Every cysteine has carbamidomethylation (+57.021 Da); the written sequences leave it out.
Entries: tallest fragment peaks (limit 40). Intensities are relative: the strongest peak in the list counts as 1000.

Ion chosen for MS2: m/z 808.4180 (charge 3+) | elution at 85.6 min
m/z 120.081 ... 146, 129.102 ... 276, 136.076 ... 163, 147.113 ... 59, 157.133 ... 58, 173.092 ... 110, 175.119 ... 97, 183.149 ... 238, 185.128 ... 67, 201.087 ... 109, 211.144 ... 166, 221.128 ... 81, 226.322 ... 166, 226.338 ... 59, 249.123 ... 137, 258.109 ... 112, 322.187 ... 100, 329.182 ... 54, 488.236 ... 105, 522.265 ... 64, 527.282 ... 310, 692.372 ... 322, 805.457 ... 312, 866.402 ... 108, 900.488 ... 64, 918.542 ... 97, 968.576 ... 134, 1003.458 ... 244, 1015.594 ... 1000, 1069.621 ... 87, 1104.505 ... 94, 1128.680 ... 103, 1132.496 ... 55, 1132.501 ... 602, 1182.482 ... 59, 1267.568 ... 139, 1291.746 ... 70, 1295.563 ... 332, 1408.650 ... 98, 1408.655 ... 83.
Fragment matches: 175.119 y1 +R, 322.187 y2 +F, 522.265 y4 +AE, 692.372 y6 +GL, 805.457 y7 +L, 918.542 y8 +I, 1015.594 y9 +P, 1128.680 y10 +L, 1291.746 y11 +Y, 185.128 b2 +IA, 866.402 b8, 1003.458 b9 +H, 1132.501 b10 +E, 1295.563 b11 +Y, 1408.650 b12 +L, 157.133 a2, 1104.505 a10, 1267.568 a11, 173.092 AE-28 internal, 183.149 LP-28 internal, 201.087 AE internal, 211.144 LP internal, 120.081 imm(F), 136.076 imm(Y)
Likeliest peptide: IANDHSLN(deam)HEYLPILGLAEFR
Match confidence: about even
Could also be: IAN(deam)DHSLNHEYLPILGLAEFR, about even
The doubt is over which residue is modified.
Source protein: Aspartate aminotransferase, cytoplasmic (Got1, P13221) | Residues: 61-81 | Taxon: Rattus norvegicus | Precursor neutral mass: 2422.232 Da

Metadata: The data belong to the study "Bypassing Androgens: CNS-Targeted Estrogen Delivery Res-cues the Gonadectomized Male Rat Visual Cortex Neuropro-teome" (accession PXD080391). Species of origin: Rattus norvegicus. Sample conditions: strain: Brown Norway; material: visual cortex; treatment: orchiectomy. Digestion was done with trypsin. The data come from Orbitrap Exploris 480.